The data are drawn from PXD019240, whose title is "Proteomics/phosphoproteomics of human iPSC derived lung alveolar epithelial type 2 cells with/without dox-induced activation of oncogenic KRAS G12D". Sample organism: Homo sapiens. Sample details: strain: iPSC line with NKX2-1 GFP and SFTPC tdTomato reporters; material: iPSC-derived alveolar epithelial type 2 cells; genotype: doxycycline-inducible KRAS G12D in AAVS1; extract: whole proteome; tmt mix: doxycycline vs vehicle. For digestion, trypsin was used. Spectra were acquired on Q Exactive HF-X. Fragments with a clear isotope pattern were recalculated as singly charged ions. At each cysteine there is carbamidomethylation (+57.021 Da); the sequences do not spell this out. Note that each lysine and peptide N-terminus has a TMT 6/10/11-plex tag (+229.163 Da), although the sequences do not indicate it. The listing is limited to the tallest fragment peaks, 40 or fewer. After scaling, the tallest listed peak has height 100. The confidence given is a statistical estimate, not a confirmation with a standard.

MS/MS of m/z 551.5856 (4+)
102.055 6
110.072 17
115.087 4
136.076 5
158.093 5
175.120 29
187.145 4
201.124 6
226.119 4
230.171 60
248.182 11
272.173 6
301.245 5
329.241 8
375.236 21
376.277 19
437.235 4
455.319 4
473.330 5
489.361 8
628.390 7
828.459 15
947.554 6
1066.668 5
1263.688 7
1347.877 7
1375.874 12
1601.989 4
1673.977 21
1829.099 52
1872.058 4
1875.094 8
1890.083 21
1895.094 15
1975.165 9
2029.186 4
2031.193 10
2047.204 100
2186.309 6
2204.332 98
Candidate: VMNSKKPQLDVTR (90%)
Molecular formula: C88[13C]12H174N23[15N]3O26S; Monoisotopic mass: 2202.3127 Da; Error: +0.3 ppm; Backbone bonds with an ion: 4 of 12; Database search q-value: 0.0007; Protein: Ribosome biogenesis regulatory protein homolog (RRS1, Q15050); Residues: 274-286; Precursor neutral mass: 2202.313 Da
Peak annotations:
- 158.093: y1-NH3
- 175.120: y1
- 230.171: whole tag
- 301.245: a1
- 329.241: b1
- 375.236: y3
- 828.459: y7
- 1347.877: a6
- 1375.874: b6
- 1829.099: b10
- 1875.094: y12